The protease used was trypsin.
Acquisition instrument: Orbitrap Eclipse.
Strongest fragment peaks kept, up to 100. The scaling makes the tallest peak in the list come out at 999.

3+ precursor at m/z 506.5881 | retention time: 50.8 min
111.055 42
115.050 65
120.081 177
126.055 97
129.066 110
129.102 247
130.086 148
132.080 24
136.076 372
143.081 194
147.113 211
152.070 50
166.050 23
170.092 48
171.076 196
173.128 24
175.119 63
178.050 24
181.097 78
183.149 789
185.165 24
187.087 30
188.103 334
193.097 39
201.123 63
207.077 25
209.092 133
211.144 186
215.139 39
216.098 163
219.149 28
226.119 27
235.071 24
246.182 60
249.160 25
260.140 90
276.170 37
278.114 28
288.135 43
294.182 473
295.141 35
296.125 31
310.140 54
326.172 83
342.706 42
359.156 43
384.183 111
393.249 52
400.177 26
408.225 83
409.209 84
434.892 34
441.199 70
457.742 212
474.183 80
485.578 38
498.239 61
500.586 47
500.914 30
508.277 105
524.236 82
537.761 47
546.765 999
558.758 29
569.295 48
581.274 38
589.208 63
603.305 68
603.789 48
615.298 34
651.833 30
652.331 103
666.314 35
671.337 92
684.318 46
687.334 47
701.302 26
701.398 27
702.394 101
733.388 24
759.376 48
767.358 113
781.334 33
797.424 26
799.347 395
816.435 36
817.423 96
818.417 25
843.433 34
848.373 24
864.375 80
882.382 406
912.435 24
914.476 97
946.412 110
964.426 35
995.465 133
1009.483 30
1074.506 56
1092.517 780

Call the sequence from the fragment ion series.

Charge 3+ and m/z 506.5881 put the neutral mass of the precursor at 1516.742 Da.

y ions in order from the C-terminus, measured from water plus a proton (19.018):
y1 147.113: +128.095 = K
y2 294.182: +147.069 = F
y3 409.209: +115.027 = D
y4 524.236: +115.027 = D
y5 652.331: +128.095 = K
y6 767.358: +115.027 = D
y7 882.382: +115.024 = D
y8 995.465: +113.083 = L/I
y9 1092.517: +97.052 = P
Intact peptide (MH+) less the final y ion: 425.23 = a gap, left open

Putting the steps together: [425.23 Da]PLDDKDDFK. This is not a full sequence. Leu and Ile weigh the same, so both are written L.

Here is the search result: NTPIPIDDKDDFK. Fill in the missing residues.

The gap of 425.23 is NTPI, calculated 425.227.
Calculated mass 1516.741 Da; observed 1516.742 Da.

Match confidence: confident
Fragment assignments: 546.765 y(9)++, 183.149 int PI-CO, 1092.517 y(9), 294.182 y(2), 882.382 y(7), 188.103 a(2), 129.102 y(1)-H2O, 147.113 y(1), 211.144 int PI, 120.081 imm. F, 216.098 b(2), 130.086 y(1)-NH3, 995.465 y(8), 767.358 y(6), 384.183 y(6)++, 652.331 y(5), 409.209 y(3), 326.172 int PID, 408.225 b(4)-H2O, 524.236 y(4), 864.375 y(7)-H2O, 474.183 int DDKD, 441.199 int PIDD, 603.305 y(10)++, 498.239 y(8)++, 1074.506 y(9)-H2O, 603.789 b(11)-H2O++, 759.376 parent++, 569.295 int PIDDK, 537.761 y(9)-H2O++, 500.586 parent-H2O+++, 684.318 int PIDDKD, 359.156 int DDK, 276.170 y(2)-H2O, 295.141 b(3)-H2O, 434.892 y(11)+++, 296.125 b(3)-NH3, 651.833 y(11)++, 500.914 parent-NH3+++, 733.388 b(7)-H2O